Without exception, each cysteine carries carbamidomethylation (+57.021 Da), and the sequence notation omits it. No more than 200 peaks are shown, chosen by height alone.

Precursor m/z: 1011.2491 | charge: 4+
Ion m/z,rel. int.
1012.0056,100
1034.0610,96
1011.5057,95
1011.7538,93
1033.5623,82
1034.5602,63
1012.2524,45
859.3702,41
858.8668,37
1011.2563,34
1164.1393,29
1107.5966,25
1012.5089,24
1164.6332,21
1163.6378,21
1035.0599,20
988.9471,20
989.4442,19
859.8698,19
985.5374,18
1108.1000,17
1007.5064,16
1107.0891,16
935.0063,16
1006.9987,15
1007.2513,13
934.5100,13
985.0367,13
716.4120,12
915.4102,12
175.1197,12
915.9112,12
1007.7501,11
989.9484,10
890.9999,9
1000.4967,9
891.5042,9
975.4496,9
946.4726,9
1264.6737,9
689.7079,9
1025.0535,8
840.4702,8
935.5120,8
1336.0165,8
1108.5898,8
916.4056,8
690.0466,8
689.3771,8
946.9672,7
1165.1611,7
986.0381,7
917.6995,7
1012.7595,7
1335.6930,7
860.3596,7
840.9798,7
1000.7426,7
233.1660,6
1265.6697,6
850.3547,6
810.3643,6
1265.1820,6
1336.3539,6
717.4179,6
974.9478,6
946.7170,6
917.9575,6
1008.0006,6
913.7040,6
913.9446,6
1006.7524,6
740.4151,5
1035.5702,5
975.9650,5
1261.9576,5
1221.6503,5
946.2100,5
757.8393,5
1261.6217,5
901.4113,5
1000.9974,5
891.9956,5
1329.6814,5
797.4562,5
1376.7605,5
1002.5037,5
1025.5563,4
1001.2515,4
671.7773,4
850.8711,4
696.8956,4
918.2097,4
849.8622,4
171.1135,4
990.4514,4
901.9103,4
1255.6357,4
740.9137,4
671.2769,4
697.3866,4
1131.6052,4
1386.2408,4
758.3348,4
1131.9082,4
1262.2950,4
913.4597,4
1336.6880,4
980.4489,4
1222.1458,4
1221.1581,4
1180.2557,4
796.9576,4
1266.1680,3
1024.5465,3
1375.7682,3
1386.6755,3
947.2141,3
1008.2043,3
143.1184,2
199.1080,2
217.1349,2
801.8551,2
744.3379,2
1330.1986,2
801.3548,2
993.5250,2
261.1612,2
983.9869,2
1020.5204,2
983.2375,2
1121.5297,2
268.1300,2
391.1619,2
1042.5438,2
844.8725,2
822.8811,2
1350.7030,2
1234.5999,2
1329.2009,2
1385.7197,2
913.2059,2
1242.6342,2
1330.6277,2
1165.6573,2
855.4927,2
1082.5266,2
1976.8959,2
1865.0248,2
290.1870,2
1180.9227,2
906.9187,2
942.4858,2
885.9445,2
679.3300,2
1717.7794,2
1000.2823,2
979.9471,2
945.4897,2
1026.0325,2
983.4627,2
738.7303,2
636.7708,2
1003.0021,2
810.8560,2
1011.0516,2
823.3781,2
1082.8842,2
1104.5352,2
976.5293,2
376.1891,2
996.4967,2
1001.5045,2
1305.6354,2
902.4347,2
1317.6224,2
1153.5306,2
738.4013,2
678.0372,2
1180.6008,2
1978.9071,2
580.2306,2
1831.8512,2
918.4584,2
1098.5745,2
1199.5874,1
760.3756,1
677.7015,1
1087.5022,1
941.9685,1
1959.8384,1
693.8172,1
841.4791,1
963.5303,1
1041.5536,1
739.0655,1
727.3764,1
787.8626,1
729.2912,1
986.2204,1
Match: LFDQFFGEHLLESDLFPTSTSLSPFYLRPPSFLR + a calcium ion in place of two protons (+37.947 Da) (site open) - probable
Observed mass: 4040.967 Da
Peak assignments:
ion	m/z
parent⁴⁺ 13C3	1012.01
y18²⁺ 13C	1034.06
parent⁴⁺ 13C	1011.51
parent⁴⁺ 13C2	1011.75
y18²⁺	1033.56
y18²⁺ 13C2	1034.56
b14²⁺ 13C	859.37
b14²⁺	858.87
parent⁴⁺	1011.26
y20²⁺ 13C	1164.14
y19²⁺ 13C	1107.60
y20²⁺ 13C2	1164.63
y20²⁺	1163.64
y18²⁺ 13C3	1035.06
b16²⁺	988.95
b16²⁺ 13C	989.44
b14²⁺ 13C2	859.87
y17²⁺ 13C	985.54
y19²⁺ 13C2	1108.10
parent-NH3⁴⁺ 13C2	1007.51
y19²⁺	1107.09
y16²⁺ 13C	935.01
parent-NH3⁴⁺	1007.00
parent-NH3⁴⁺ 13C	1007.25
y16²⁺	934.51
y17²⁺	985.04
y6	716.41
b15²⁺	915.41
y1	175.12
b15²⁺ 13C	915.91
parent-NH3⁴⁺ 13C3	1007.75
b16²⁺ 13C2	989.95
y15²⁺	891.00
y15²⁺ 13C	891.50
y22²⁺	1264.67
y18³⁺ 13C	689.71
y18-NH3²⁺	1025.05
y14²⁺	840.47
y16²⁺ 13C2	935.51
b15²⁺ 13C2	916.41
y18³⁺ 13C2	690.05
y18³⁺	689.38
y17²⁺ 13C2	986.04
a2	233.17
b14-NH3²⁺	850.35
y22²⁺ 13C	1265.18
y6 13C	717.42
parent-H2O⁴⁺	1006.75
y12²⁺	740.42
y21²⁺ 13C	1221.65
y32⁴⁺	946.21
b12²⁺	757.84
y13²⁺ 13C	797.46
y11-NH3 13C	1376.76
y18-NH3²⁺ 13C	1025.56
y11²⁺	696.90
b14-H2O²⁺	849.86
PT-CO internal	171.11
b16²⁺ 13C3	990.45
y12²⁺ 13C	740.91
b12²⁺ 13C	758.33
b16-H2O²⁺ 13C	980.45
y21²⁺ 13C2	1222.15
y21²⁺	1221.16
y30³⁺	1180.26
y13²⁺	796.96
y11-NH3	1375.77
PT internal	199.11
b13²⁺ 13C	801.86
b13²⁺	801.35
b2	261.16
FDQ internal	391.16
y23²⁺	1329.20
y7-NH3	855.49
b16	1976.90
b16-H2O²⁺	979.95
y19³⁺ 13C	738.73
b10²⁺	636.77
y17-NH3²⁺	976.53
b3	376.19
y19³⁺	738.40
b9²⁺	580.23
y19-NH3²⁺	1098.57
y19³⁺ 13C2	739.07

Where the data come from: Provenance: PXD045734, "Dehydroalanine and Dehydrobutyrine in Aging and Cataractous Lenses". The sample was obtained from Homo sapiens. Digest: trypsin. Data were collected with HCD fragmentation on Q Exactive.